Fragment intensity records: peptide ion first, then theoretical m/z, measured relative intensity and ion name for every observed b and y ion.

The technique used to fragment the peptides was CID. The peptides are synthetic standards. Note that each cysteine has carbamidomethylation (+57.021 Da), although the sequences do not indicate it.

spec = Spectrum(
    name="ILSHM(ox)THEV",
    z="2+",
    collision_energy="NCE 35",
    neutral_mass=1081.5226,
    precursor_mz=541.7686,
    peak_mz=np.array([226.137, 227.175, 247.129, 314.207, 350.178, 384.188, 385.169, 418.708, 428.685, 451.266, 483.229, 485.227, 485.235, 598.302, 632.271, 699.349, 769.330, 836.408, 856.362, 965.451, 969.446]),
    ab=np.array([3, 68, 22, 29, 2, 999, 76, 83, 494, 91, 677, 222, 222, 28, 68, 21, 65, 85, 297, 4, 11]),
    annotation=["b4^2", "b2", "y2", "b3", "b6^2", "y3", "y6^2", "b7^2", "y7^2", "b4", "b8^2", "y8^2", "y4", "b5", "y5", "b6", "y6", "b7", "y7", "b8", "y8"]
)

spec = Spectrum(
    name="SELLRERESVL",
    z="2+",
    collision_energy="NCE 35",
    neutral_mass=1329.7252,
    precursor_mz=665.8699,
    peak_mz=np.array([217.082, 231.170, 300.179, 302.177, 318.202, 330.166, 364.701, 442.751, 443.250, 444.749, 447.245, 501.291, 507.272, 550.788, 557.833, 599.351, 600.323, 603.346, 622.354, 728.394, 732.389, 884.495, 888.490, 1001.574, 1013.537, 1100.569, 1114.658, 1199.638]),
    ab=np.array([86, 16, 3, 7, 3, 86, 1, 163, 163, 23, 5, 122, 246, 196, 999, 97, 234, 273, 20, 164, 137, 22, 5, 3, 1, 5, 2, 1]),
    annotation=["b2", "y2", "b5^2", "y5^2", "y3", "b3", "b6^2", "b7^2", "b4", "y7^2", "y4", "y8^2", "b8^2", "b9^2", "y9^2", "b5", "b10^2", "y5", "y10^2", "b6", "y6", "b7", "y7", "y8", "b8", "b9", "y9", "b10"]
)

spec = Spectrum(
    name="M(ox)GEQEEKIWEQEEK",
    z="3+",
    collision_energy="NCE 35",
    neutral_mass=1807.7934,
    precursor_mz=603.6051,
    peak_mz=np.array([203.103, 205.064, 267.132, 276.155, 331.653, 334.107, 405.198, 424.676, 424.693, 462.165, 481.218, 481.235, 533.257, 545.282, 574.258, 591.208, 609.804, 638.779, 662.299, 674.325, 702.809, 720.250, 738.354, 767.330, 802.876, 831.386, 831.851, 848.345, 848.378, 961.430, 961.463, 1089.557, 1147.509, 1218.600, 1276.551, 1347.643, 1404.610, 1533.653]),
    ab=np.array([2, 82, 5, 173, 15, 153, 44, 255, 255, 62, 192, 192, 264, 92, 238, 106, 185, 66, 589, 310, 96, 204, 721, 213, 382, 755, 755, 999, 999, 314, 314, 13, 32, 6, 15, 2, 1, 1]),
    annotation=["y3^2", "b2", "y4^2", "y2", "y5^2", "b3", "y3", "b7^2", "y6^2", "b4", "b8^2", "y7^2", "y4", "y8^2", "b9^2", "b5", "y9^2", "b10^2", "y5", "y10^2", "b11^2", "b6", "y11^2", "b12^2", "y12^2", "y13^2", "b13^2", "b7", "y6", "b8", "y7", "y8", "b9", "y9", "b10", "y10", "b11", "b12"]
)

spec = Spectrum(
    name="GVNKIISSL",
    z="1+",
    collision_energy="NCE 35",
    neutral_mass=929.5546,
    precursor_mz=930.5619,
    peak_mz=np.array([271.140, 306.166, 399.235, 419.250, 512.319, 532.334, 625.403, 660.429, 712.435, 774.472, 799.467, 873.540]),
    ab=np.array([13, 1, 157, 4, 702, 8, 999, 63, 521, 97, 636, 5]),
    annotation=["b3", "y3", "b4", "y4", "b5", "y5", "b6", "y6", "b7", "y7", "b8", "y8"]
)

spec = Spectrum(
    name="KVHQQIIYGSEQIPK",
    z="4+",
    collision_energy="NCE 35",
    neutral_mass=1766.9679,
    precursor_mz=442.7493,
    peak_mz=np.array([147.113, 179.128, 183.118, 228.171, 243.158, 244.166, 245.482, 247.148, 283.176, 307.679, 311.177, 337.531, 351.195, 356.538, 357.250, 365.230, 367.719, 379.706, 385.549, 424.261, 428.563, 461.237, 485.308, 493.288, 505.793, 508.944, 514.275, 517.779, 534.303, 541.295, 547.298, 577.819, 614.351, 621.347, 638.351, 642.341, 701.383, 702.380, 706.370, 734.431, 758.404, 762.912, 847.515, 921.468, 1010.578]),
    ab=np.array([91, 19, 40, 33, 175, 828, 109, 20, 44, 76, 50, 49, 201, 78, 679, 145, 180, 136, 305, 695, 506, 57, 920, 55, 174, 228, 98, 45, 999, 219, 39, 470, 335, 31, 18, 353, 49, 16, 732, 19, 44, 26, 12, 10, 1]),
    annotation=["y1", "y3^2", "b3^2", "b2", "y4^2", "y2", "b6^3", "b4^2", "b7^3", "y5^2", "b5^2", "b8^3", "y6^2", "b9^3", "y3", "b3", "b6^2", "y7^2", "b10^3", "b7^2", "b11^3", "y8^2", "y4", "b4", "b8^2", "b13^3", "y13^3", "y9^2", "b9^2", "b14^3", "y14^3", "b10^2", "y5", "b5", "y11^2", "b11^2", "y6", "y12^2", "b12^2", "b6", "y7", "b13^2", "b7", "y8", "b8"]
)

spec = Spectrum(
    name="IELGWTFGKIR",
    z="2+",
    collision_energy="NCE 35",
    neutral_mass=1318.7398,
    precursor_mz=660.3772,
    peak_mz=np.array([243.134, 288.203, 310.698, 356.218, 361.221, 413.239, 416.298, 454.261, 473.319, 482.772, 539.314, 573.321, 599.319, 603.835, 620.388, 700.366, 721.436, 847.435, 904.456, 907.515, 964.536, 1032.551, 1077.620, 1145.635, 1206.663]),
    ab=np.array([104, 28, 2, 24, 10, 19, 17, 35, 114, 126, 999, 2, 29, 180, 157, 13, 346, 7, 7, 124, 253, 15, 171, 39, 8]),
    annotation=["b2", "y2", "y5^2", "b3", "y6^2", "b4", "y3", "y7^2", "y4", "y8^2", "y9^2", "b10^2", "b5", "y10^2", "y5", "b6", "y6", "b7", "b8", "y7", "y8", "b9", "y9", "b10", "y10"]
)